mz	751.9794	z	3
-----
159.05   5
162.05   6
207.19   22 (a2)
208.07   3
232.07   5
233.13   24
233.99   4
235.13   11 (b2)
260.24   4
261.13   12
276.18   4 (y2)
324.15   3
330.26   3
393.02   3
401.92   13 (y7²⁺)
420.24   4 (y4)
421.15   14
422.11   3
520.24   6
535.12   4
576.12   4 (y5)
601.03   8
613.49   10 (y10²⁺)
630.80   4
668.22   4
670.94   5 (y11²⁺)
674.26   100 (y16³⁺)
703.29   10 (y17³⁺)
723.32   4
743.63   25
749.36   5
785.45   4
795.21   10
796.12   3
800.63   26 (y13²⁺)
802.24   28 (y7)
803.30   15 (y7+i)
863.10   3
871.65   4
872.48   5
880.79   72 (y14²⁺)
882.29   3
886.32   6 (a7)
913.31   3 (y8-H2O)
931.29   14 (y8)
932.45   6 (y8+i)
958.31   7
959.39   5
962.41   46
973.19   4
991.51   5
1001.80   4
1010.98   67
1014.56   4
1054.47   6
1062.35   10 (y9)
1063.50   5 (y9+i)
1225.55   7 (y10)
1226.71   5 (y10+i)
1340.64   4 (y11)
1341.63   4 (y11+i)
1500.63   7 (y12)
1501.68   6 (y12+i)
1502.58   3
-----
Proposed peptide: FSPYC[+57.0215]VC[+57.0215]DYMEPERGSEK (confidence 0.99)
PTMs: carbamidomethylation on C5 and carbamidomethylation on C7
Error: -0.6 ppm
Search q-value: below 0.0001
Protein: Tuberin (TSC2, P49815)
Species: Homo sapiens

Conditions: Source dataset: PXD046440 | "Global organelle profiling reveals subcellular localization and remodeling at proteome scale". The study covers Homo sapiens and Human coronavirus OC43. Sample details: strain: HEK293; material: cells. Proteins were subjected to digestion with trypsin. Peptides were fragmented with HCD and the spectra were recorded on Orbitrap Fusion Lumos. Fragment m/z values are accurate only to about 0.5.